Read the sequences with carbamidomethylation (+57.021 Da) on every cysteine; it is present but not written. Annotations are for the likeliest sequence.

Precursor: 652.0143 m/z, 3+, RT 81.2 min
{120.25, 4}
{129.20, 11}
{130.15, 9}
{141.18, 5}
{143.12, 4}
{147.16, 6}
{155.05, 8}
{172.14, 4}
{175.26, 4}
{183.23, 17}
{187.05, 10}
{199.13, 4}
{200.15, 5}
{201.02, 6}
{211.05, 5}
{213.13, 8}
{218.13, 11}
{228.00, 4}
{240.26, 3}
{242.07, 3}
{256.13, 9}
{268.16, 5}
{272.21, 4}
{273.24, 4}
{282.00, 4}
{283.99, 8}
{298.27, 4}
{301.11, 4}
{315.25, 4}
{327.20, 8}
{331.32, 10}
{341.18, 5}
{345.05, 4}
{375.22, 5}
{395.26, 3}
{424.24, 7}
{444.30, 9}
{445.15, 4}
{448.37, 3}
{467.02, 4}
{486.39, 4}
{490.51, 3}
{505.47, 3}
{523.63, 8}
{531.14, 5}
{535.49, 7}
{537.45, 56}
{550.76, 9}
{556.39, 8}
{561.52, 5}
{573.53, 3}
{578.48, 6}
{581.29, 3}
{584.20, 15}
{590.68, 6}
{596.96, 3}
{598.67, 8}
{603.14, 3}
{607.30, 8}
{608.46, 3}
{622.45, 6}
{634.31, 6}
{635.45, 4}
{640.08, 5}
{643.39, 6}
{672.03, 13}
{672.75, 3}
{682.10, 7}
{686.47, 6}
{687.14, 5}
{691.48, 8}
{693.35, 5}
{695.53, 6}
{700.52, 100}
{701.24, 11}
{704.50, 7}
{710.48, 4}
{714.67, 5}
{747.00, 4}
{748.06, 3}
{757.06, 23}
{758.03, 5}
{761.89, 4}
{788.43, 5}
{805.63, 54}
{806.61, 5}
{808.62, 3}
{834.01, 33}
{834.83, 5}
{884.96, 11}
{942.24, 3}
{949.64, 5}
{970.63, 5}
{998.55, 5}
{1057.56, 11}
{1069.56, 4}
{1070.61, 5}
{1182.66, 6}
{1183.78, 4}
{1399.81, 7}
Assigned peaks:
147.16  y1
187.05  b2
200.15  y2-H2O
218.13  y2
327.20  b4-H2O
331.32  y3
345.05  b4
444.30  y4
537.45  y15+++
584.20  a7 or y17-H2O+++
643.39  y11++
672.03  y12++
686.47  y6-H2O
700.52  y13++
704.50  y6
757.06  y14++
805.63  y15++
834.01  y16++
884.96  y17++
970.63  y8
1057.56  y9
1399.81  y13
Best candidate: ADTGPIGGDLSHEFIILAK
Estimated probability: 99%
Monoisotopic mass: 1953.0207 Da
Matched intensity: 50%
Protein match: Proline--tRNA ligase (proS, A9W1L5)
Species: Methylorubrum extorquens
Measured neutral mass: 1953.021 Da
Order not shown by the fragments: A1-D2, D9-L10, H12-E13, F14-I15

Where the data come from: Sample: Methylorubrum extorquens PA1. The peptides come from proteins digested with trypsin. Fragmentation was carried out by HCD, with Orbitrap Fusion as the instrument. Fragments were measured at unit resolution, so match them within 0.5 m/z.